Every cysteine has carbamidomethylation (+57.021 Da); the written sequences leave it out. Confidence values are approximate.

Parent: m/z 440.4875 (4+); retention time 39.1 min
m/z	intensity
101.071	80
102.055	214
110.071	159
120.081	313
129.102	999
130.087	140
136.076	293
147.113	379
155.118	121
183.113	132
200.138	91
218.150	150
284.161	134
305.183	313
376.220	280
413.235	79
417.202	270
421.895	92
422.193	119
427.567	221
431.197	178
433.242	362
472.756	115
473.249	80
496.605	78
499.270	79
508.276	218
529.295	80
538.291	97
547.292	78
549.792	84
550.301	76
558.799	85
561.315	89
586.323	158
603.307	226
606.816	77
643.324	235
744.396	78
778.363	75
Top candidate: KAGESIKETATN(-nh3)IGASAK
P(correct): 0.65
Runners-up: none close
Fragment assignments: [(102.055, "imm E"), (120.081, "b3-H2O++"), (129.102, "y1-H2O"), (130.087, "y1-NH3"), (147.113, "y1"), (183.113, "b2-NH3"), (200.138, "b2"), (218.150, "y2"), (305.183, "y3"), (376.220, "y4"), (433.242, "y5"), (472.756, "b9++"), (499.270, "b10-H2O++"), (508.276, "b10++"), (529.295, "y6-NH3"), (549.792, "b11-H2O++"), (558.799, "b11++"), (586.323, "b6"), (744.396, "y8")]

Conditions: The proteins had been digested by trypsin. Precursors were fragmented using HCD; instrument: Orbitrap Exploris 480.